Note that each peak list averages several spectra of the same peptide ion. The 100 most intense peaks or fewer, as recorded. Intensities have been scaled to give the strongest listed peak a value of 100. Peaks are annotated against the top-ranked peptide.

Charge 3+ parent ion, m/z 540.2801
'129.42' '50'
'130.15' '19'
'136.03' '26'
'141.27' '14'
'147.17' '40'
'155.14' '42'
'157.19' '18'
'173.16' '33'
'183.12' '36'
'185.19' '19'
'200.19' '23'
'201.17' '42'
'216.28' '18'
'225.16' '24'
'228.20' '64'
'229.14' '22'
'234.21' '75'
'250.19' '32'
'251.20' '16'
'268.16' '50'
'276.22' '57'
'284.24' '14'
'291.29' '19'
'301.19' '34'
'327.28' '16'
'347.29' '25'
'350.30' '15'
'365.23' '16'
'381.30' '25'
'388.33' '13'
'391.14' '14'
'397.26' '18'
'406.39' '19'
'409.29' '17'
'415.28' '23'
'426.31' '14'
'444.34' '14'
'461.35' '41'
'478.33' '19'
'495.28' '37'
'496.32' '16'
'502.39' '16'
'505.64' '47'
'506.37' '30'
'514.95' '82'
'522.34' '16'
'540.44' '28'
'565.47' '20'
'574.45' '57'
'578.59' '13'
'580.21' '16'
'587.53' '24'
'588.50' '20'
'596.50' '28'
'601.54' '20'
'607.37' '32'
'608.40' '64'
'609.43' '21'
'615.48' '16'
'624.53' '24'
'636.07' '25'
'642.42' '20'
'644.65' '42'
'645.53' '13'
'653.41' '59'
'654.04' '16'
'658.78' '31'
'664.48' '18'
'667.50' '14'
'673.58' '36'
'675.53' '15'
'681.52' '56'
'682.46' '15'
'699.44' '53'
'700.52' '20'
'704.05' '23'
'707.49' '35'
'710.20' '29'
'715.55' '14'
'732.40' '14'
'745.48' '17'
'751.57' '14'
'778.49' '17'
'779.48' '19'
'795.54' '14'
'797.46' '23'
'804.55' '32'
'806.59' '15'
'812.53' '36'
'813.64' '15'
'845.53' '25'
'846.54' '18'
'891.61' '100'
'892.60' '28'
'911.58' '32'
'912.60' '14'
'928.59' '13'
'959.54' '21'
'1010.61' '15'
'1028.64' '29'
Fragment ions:
130.15 → y1-NH3
136.03 → imm Y
147.17 → y1
173.16 → a2
183.12 → b2-H2O
201.17 → b2
234.21 → y2
347.29 → y3
444.34 → y4-NH3
461.35 → y4
514.95 → y9(2+)
574.45 → y5
596.50 → y10(2+)
653.41 → y11(2+)
673.58 → y6
710.20 → y12(2+)
745.48 → y13(2+)
797.46 → b7-H2O
804.55 → y7
891.61 → y8
892.60 → y8 M+1
1028.64 → y9
Peptide: EAINYHSMVLNISK
ID confidence: 0.99
Modified residues: none
Molecular formula: C71H115N19O22S
Theoretical neutral mass: 1617.8185 Da
Intensity explained: 32%
Cleavages seen: 13 of 13
Stretches of unproven order: none

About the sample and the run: Taxonomy: Zea mays. Fragmentation was done with HCD. Fragments were measured at unit resolution, so match them within 0.5 m/z.